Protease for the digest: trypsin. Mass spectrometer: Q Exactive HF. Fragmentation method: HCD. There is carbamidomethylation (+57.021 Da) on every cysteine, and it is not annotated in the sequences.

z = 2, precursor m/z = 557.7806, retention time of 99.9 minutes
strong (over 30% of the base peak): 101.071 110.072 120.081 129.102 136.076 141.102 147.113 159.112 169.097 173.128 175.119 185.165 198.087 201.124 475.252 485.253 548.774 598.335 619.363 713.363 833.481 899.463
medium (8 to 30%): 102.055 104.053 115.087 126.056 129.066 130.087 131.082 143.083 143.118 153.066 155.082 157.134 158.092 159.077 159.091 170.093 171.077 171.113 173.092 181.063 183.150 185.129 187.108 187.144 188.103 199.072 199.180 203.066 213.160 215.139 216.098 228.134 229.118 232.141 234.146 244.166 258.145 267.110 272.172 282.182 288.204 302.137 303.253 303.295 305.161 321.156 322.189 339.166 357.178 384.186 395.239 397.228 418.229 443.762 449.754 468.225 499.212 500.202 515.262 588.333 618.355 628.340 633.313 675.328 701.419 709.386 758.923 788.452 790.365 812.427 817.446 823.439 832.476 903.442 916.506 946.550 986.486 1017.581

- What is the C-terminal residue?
  It is arginine (R).

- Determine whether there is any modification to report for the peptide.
  None to report.

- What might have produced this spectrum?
  QSSVDIYFR - 99%

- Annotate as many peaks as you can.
  175.119 [y(1)], 322.189 [y(2)], 485.253 [y(3)], 598.335 [y(4)], 713.363 [y(5)], 812.427 [y(6)], 899.463 [y(7)], 986.486 [y(8)], 216.098 [b(2)], 158.092 [y(1)-17], 305.161 [y(2)-17], 468.225 [y(3)-17], 198.087 [b(2)-18], 199.072 [b(2)-17], 384.186 [b(4)-18], 499.212 [b(5)-18], 500.202 [b(5)-17], 101.071 [a(1)], 188.103 [a(2)], 548.774 [p-18^2], 302.137 [SVD internal], 120.081 [immonium F], 136.076 [immonium Y]

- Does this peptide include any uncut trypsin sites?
  None.

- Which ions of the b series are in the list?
  b2.

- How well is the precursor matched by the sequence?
  The m/z should be 557.7800 in theory, so the error is +1.1 ppm.